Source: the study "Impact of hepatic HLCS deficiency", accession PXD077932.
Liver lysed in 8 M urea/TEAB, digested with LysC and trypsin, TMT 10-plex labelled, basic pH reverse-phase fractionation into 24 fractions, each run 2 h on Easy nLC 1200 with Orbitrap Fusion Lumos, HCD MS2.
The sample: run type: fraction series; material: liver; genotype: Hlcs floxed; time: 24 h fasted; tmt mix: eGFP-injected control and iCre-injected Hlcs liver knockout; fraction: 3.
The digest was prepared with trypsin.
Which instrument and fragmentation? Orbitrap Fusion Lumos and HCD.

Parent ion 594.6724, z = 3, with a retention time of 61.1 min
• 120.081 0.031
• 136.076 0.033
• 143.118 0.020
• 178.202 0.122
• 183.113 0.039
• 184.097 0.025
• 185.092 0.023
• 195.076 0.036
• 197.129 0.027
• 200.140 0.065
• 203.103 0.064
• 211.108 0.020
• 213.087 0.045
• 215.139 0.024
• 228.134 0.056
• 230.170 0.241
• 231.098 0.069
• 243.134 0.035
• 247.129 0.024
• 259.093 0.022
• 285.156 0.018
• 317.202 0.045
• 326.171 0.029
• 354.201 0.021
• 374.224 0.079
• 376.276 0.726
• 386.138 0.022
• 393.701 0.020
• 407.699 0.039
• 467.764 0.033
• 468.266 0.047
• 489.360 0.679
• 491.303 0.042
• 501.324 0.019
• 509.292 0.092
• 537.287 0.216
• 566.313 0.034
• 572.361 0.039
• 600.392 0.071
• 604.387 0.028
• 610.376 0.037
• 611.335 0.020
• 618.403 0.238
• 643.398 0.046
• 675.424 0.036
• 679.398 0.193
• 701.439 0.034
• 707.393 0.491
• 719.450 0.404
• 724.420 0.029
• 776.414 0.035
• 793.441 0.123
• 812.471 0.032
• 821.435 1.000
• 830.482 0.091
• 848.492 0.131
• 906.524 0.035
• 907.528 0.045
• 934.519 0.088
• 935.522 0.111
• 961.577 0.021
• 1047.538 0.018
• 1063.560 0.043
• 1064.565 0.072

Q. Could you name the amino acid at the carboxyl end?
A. The residue is lysine (K).

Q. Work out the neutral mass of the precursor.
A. Computed: 1780.995 Da. Method: (m/z − 1.00728) × 3.

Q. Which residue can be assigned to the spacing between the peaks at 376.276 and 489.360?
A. The match is leucine or isoleucine (L/I): gap 113.084, residue mass 113.084.

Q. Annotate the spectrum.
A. [(376.276, "y(1) +K(tmt)"), (489.360, "y(2) +L"), (618.403, "y(3) +E"), (719.450, "y(4) +T"), (848.492, "y(5) +E"), (961.577, "y(6) +L"), (317.202, "b(1) +(tmt)-S"), (374.224, "b(2) +G"), (537.287, "b(3) +Y"), (707.393, "b(5) +GL"), (821.435, "b(6) +N"), (934.519, "b(7) +L"), (1063.560, "b(8) +E"), (600.392, "y(3)-H2O"), (701.439, "y(4)-H2O"), (830.482, "y(5)-H2O"), (509.292, "a(3)"), (679.398, "a(5)"), (793.441, "a(6)"), (906.524, "a(7)"), (200.140, "internal LN-CO"), (203.103, "internal ET-CO"), (213.087, "internal ET-H2O"), (215.139, "internal LE-CO"), (228.134, "internal LN"), (231.098, "internal ET"), (243.134, "internal LE"), (285.156, "internal GLN"), (136.076, "Y immonium"), (230.170, "cleaved tag")]

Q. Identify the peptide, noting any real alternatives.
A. (tmt)-SGYGLNLETELK(tmt) [firm]

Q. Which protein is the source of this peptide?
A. Probable imidazolonepropionase (Amdhd1, Q9DBA8), residues 157 to 168.

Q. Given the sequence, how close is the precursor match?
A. Theoretical m/z 594.6732; mass error -1.3 ppm.

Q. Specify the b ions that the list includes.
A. b1, b2, b3, b5, b6, b7 and b8.

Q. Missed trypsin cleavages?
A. Missed sites: 0.